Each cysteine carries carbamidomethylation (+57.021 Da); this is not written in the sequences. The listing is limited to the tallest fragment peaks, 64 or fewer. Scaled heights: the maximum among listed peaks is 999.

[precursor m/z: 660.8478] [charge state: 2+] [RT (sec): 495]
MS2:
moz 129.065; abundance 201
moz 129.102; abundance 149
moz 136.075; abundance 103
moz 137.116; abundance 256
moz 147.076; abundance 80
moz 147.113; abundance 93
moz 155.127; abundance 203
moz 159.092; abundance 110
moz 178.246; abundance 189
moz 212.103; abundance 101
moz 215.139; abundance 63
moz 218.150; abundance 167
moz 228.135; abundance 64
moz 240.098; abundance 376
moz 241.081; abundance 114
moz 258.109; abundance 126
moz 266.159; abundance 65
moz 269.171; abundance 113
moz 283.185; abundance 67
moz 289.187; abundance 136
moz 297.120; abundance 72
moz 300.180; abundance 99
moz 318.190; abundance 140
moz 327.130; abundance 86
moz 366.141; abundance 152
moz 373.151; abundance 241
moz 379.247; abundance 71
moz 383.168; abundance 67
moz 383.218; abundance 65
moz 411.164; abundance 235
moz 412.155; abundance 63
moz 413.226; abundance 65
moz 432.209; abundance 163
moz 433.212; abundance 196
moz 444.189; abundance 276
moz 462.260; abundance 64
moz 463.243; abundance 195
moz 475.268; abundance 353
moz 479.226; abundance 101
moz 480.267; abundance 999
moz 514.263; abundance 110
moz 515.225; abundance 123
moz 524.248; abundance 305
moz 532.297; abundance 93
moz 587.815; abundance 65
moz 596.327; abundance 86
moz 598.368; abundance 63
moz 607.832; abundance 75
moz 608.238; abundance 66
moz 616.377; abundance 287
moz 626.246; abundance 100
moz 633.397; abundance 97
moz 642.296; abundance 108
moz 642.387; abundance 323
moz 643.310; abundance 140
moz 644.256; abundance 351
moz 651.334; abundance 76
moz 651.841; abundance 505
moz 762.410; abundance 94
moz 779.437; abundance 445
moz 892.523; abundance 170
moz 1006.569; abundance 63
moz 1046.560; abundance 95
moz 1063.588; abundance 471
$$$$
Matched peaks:
y1 +K[+8.0142]	155.127
y2 +N	269.171
y3 +N	383.218
y4 +P	480.267
y5 +K[+8.0142]	616.377
y6 +Y	779.437
y7 +I	892.523
y8 +N	1006.569
y9 +G	1063.588
y9(2+)	532.297
y10(2+) +Q	596.327
b2 +EQ	258.109
y1-H2O	137.116
y4-NH3	463.243
y5-NH3(2+)	300.180
y6-NH3	762.410
y9-NH3	1046.560
y10-NH3(2+)	587.815
b2-H2O	240.098
b2-NH3	241.081
b3-H2O	297.120
b4-H2O	411.164
b5-H2O	524.248
precursor-H2O(2+)	651.841
PN internal	212.103
NI internal	228.135
Imm-Y	136.075
Candidate peptides:
  EQGNIYK[+8.0142]PNNK[+8.0142] (99%)
Modifications: a heavy SILAC label on K7 and a heavy SILAC label on K11 | Formula: C44[13C]12H89N13[15N]4O19 | Calculated monoisotopic mass: 1319.6805 Da | Share of listed intensity explained: 54% | Bond coverage: 10 of 10 | Protein match: Caveolin-1 (CAV1, Q03135) | Taxon: Homo sapiens

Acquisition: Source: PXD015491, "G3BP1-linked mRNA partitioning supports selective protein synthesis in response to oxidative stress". The sample analysed here came from Homo sapiens. Conditions of this sample: strain: PC-3; material: cells; extract: streptavidin pull-down of APEX-biotinylated proteins; silac mix: light empty-vector APEX control and heavy APEX-G3BP1. Enzyme: trypsin. For these measurements the instrument was Orbitrap Fusion Lumos and fragmentation was done by HCD.